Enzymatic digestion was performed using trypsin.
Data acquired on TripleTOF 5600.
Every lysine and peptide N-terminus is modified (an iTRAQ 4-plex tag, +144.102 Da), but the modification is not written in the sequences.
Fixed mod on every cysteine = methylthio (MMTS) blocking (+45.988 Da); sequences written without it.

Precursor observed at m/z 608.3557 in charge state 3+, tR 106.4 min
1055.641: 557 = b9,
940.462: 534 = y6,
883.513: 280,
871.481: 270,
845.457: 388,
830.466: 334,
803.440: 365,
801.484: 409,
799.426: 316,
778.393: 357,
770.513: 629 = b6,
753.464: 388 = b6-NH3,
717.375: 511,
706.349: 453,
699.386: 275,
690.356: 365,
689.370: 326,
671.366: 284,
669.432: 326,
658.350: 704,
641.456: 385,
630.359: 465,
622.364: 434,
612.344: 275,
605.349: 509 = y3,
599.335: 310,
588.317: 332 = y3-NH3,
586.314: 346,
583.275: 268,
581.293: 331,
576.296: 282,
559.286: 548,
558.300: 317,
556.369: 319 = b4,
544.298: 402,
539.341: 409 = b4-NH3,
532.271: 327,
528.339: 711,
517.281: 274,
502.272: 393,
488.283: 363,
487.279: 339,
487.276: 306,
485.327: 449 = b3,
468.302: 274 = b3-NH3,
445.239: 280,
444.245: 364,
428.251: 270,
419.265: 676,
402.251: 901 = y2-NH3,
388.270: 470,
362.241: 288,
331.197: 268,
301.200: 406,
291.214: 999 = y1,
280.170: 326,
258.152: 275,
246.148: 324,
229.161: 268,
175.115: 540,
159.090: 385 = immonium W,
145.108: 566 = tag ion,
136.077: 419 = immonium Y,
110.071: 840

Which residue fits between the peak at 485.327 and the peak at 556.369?
The gap comes to 71.042. The residue that fits is alanine (A), residue mass 71.037.

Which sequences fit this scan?
RIAALTLGDYWQK, 99%

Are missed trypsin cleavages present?
Missed cleavages: 1; C-terminal to R1.

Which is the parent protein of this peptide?
Hopanoid biosynthesis protein HpnM (DN052_15240, A0A2W1KL00), residues 87 to 99.

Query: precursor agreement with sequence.
Calculation gives m/z 608.3521, hence an error of +5.9 ppm.